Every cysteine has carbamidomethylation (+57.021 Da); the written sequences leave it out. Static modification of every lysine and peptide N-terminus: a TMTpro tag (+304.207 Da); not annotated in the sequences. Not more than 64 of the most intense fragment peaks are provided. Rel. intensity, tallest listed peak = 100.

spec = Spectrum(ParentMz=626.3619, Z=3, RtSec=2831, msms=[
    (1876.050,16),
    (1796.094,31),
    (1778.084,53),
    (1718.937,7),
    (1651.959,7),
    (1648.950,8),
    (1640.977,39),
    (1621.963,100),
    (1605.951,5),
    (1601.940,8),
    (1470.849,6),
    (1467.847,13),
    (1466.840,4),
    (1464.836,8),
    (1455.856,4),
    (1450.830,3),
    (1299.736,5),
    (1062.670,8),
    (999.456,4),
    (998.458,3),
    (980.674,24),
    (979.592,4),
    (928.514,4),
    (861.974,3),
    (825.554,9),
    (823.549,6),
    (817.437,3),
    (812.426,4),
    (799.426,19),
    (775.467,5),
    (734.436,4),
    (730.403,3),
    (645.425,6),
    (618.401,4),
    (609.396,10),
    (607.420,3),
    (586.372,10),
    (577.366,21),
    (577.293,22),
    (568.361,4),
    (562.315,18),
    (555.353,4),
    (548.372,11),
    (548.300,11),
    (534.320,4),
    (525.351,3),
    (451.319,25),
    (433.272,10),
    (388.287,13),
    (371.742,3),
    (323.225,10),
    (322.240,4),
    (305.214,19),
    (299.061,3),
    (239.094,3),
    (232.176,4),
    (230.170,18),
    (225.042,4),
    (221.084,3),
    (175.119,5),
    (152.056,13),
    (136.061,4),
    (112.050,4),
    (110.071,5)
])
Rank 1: QEPAS[+79.9663]PKK
Confidence: very high
Explained intensity: 19%; Bond coverage: 5 of 7; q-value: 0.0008; From protein: Nuclear receptor coactivator 2 (Ncoa2, Q61026); Position in protein: 732-739; Organism: Mus musculus
Peaks accounted for:
intact tag 305.214
b1 433.272
y1 451.319
y4-H3PO4^2 525.351
a2 534.320
b2 562.315
y6-H3PO4^2 609.396
b4 730.403
b5-H3PO4 799.426
y3 980.674

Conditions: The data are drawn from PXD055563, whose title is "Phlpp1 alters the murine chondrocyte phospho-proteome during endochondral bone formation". The sample is from Mus musculus. Sample conditions: material: chondrocytes; extract: phosphopeptide enriched (Fe-NTA); fraction: 02. Enzyme used for proteolysis: trypsin. The measurements were made on Orbitrap Fusion Lumos.